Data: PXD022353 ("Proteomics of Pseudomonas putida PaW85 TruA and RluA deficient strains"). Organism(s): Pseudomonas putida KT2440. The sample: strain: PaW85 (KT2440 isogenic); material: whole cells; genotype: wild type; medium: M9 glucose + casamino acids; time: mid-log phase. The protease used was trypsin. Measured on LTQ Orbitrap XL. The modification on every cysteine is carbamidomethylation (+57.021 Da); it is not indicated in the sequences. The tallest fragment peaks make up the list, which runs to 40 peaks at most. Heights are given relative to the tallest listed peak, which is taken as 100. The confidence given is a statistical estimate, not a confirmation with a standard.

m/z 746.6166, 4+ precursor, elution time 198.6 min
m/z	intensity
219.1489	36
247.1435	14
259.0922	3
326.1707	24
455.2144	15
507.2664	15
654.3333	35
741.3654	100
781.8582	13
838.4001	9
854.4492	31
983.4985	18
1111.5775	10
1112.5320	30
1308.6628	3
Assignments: 219.1489 (a2) | 247.1435 (b2) | 259.0922 (internal EE) | 326.1707 (internal DLP) | 455.2144 (internal PVEE) | 507.2664 (y4) | 654.3333 (y5) | 741.3654 (y6) | 781.8582 (b16 2+) | 838.4001 (b17 2+) | 854.4492 (y7) | 983.4985 (y8) | 1112.5320 (y9) | 1308.6628 (y11)
Possible sequences:
#1 FVAGGNQSGEDKAVSDLPVEEISFNFAR (confidence 90%)
Mods: none; Formula: C131H199N35O45; Calculated monoisotopic mass: 2982.4359 Da; Error: +0.5 ppm; Explained intensity: 97%; Bonds covered: 9 of 27; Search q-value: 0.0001; Protein match: Type VI secretion system effector, Hcp1 family (PP_3089, Q88IB0)